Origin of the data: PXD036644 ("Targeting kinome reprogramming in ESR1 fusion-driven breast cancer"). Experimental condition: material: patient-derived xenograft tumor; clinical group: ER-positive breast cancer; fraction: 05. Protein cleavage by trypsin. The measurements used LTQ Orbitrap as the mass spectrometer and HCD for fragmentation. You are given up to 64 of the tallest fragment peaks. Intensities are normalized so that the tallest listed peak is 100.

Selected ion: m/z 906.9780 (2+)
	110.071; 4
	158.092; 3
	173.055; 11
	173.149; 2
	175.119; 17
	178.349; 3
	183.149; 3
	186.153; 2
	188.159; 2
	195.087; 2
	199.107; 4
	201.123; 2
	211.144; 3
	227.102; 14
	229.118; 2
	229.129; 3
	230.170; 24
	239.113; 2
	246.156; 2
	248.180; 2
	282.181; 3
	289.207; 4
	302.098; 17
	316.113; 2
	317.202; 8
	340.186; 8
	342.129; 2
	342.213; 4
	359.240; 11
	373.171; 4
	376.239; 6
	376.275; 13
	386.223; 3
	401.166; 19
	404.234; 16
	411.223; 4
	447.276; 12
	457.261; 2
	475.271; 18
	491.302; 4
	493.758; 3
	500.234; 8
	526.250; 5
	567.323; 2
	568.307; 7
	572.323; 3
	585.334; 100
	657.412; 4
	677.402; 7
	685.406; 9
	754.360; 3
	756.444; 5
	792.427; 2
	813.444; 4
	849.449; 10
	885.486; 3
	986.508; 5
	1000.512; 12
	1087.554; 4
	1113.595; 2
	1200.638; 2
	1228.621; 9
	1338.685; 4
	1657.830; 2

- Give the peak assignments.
  y1 175.119, y2 246.156, y3 359.240, y5 585.334, y7 813.444, y12 1338.685, b1 317.202, b2 404.234, b3 475.271, b4 572.323, b5 685.406, b6 756.444, b7 885.486, b8 1000.512, b9 1113.595, b10 1228.621, y1-NH3 158.092, y2-NH3 229.129, y3-NH3 342.213, y5-H2O 567.323, y5-NH3 568.307, b2-H2O 386.223, b3-H2O 457.261, a1 289.207, a2 376.239, a3 447.276, a5 657.412, internal PL-CO 183.149, internal PE-CO 199.107, internal DI-CO 201.123, internal PL 211.144, internal PE 227.102, internal DI 229.118, internal APL 282.181, internal AED 316.113, internal PEL 340.186, internal DPE 342.129, internal PLAE 411.223, internal PLAED 526.250, tag ion 230.170

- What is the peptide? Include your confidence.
  [+229.1629]-SSAPLAEDIDPELAR
P(correct): 0.99